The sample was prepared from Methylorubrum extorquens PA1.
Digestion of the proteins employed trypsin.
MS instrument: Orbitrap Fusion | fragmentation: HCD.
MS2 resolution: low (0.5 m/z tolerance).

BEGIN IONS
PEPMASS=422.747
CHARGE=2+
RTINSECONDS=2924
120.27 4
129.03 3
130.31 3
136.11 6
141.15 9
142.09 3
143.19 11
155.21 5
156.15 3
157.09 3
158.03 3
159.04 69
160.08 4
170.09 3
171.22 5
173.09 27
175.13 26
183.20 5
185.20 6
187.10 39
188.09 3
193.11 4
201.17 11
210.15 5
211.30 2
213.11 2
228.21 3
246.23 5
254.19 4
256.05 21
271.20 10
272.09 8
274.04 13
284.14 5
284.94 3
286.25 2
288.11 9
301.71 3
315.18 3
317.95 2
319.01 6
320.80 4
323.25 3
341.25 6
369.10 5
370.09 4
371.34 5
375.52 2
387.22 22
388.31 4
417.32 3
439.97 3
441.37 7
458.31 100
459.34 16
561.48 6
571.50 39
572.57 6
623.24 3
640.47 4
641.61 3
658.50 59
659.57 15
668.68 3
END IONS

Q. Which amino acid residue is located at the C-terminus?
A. Arginine, symbol R.

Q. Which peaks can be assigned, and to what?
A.
- 175.13: y1
- 288.11: y2
- 458.31: y4
- 571.50: y5
- 658.50: y6
- 187.10: b2
- 274.04: b3
- 271.20: y2-17
- 640.47: y6-18
- 256.05: b3-18
- 159.04: a2
- 387.22: y3 or b4
- 459.34: y4 isotope
- 572.57: y5 isotope
- 659.57: y6 isotope

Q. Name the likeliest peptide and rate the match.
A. DASLAVLR
Estimated confidence: 0.99
Alternative assignments: none

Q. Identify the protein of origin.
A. Carbamoyl phosphate synthase large chain (carB, A0AAX3WIG1), residues 320 to 327.

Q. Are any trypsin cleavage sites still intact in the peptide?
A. None present.

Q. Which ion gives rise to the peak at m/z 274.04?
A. At m/z 274.04 the ion is b3, which denotes the first 3 residues (DAS), charge 1+.

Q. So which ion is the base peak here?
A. The ion at m/z 458.31 is y4, corresponding to the last 4 residues (AVLR), charge 1+.